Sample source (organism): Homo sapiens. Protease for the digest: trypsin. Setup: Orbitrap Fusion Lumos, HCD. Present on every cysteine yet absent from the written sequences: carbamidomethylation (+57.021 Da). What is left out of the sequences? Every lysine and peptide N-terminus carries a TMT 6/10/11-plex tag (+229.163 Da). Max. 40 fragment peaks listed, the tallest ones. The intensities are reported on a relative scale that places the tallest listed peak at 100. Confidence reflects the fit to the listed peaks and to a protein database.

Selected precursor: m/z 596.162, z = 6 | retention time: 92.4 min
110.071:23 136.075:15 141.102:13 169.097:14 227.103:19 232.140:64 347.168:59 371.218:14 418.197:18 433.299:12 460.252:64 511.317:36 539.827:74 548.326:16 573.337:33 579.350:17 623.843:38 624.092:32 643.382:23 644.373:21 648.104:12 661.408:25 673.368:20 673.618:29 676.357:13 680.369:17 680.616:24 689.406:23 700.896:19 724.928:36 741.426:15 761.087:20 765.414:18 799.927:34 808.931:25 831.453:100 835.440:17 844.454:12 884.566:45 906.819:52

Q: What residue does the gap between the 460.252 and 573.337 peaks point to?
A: gap=113.085; residue=leucine or isoleucine (L/I); residue mass=113.084

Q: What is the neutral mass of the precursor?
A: 3570.928 Da, found by subtracting 1.00728 from the m/z and multiplying the difference by 6.

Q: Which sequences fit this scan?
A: VLLSLEHGLWAPNLHFHSPNPEIPALLDGR (confidence 0.99)

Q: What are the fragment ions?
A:
ion	m/z
b(20)^3	831.453
b(8)^2	539.827
y(2)	232.140
y(4)	460.252
y(3)	347.168
b(22)^3	906.819
b(6)	884.566
b(11)^2	724.928
b(7)^2	511.317
y(5)	573.337
b(10)^2	689.406
immonium H	110.071
y(6)	644.373
b(18)^3	761.087
int. PE	227.103
y(7)	741.426
int. AP	169.097
y(7)^2	371.218
int. AP-CO	141.102
y(18)^3	676.357

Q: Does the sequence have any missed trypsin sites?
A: None present.

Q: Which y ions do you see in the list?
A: y2, y3, y4, y5, y6, y7 and y18.

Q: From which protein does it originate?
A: Fatty acid synthase (FASN, P49327), residues 344 to 373.